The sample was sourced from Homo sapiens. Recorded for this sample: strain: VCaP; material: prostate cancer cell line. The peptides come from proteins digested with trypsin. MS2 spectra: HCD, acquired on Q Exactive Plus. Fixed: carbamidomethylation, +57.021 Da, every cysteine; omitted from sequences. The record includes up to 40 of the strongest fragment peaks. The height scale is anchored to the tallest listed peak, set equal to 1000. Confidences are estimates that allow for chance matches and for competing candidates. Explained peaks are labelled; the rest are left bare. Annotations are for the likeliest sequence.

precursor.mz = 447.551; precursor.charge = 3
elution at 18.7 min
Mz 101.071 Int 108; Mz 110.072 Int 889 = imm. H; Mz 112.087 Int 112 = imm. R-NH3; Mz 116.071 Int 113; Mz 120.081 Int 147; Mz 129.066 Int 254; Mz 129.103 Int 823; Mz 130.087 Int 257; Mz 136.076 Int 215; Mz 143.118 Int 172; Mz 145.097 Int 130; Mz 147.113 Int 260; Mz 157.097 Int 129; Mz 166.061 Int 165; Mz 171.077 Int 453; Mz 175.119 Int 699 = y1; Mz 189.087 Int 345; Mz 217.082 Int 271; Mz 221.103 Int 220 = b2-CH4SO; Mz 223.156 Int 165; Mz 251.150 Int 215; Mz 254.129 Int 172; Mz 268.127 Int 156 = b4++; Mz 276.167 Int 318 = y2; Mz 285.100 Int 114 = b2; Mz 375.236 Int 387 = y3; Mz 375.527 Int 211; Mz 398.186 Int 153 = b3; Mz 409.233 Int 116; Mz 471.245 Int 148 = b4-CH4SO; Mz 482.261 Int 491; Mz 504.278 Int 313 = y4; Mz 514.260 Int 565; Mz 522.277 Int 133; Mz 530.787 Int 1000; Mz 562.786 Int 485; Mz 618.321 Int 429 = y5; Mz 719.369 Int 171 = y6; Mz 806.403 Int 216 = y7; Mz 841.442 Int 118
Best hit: M(ox)HIHSTNEVTR [very strong]
Calculated mass: 1339.6303 Da
Matched intensity: 37%
Bond coverage: 9 of 10
Precursor neutral mass: 1339.631 Da
Order not fixed by the main ion series: M1-H2